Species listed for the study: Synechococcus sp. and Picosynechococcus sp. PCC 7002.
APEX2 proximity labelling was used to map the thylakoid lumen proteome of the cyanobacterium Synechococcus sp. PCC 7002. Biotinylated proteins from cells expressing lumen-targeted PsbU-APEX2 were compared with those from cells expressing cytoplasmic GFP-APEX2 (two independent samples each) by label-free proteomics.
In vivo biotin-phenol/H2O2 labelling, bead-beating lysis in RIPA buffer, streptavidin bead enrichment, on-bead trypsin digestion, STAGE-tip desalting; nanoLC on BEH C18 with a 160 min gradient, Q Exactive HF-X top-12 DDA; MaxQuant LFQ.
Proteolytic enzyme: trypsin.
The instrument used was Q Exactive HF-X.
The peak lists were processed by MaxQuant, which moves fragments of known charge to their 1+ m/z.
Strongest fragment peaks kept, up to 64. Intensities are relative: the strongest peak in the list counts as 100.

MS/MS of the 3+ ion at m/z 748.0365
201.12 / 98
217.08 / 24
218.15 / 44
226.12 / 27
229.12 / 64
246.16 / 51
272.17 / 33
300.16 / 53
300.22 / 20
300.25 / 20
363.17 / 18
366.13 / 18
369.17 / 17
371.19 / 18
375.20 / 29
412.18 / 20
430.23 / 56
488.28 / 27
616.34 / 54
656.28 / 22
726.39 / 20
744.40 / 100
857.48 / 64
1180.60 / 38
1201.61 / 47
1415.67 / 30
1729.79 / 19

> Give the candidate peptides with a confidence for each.
DLAAENNVDVSEQIQQLEAR (99%)

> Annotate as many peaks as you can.
  246.16 y2
  375.20 y3
  488.28 y4
  616.34 y5
  744.40 y6
  857.48 y7
  1201.61 y10
  229.12 b2
  300.16 b3
  371.19 b4
  726.39 y6-H2O
  201.12 a2
  217.08 internal SE

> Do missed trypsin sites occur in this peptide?
There are none.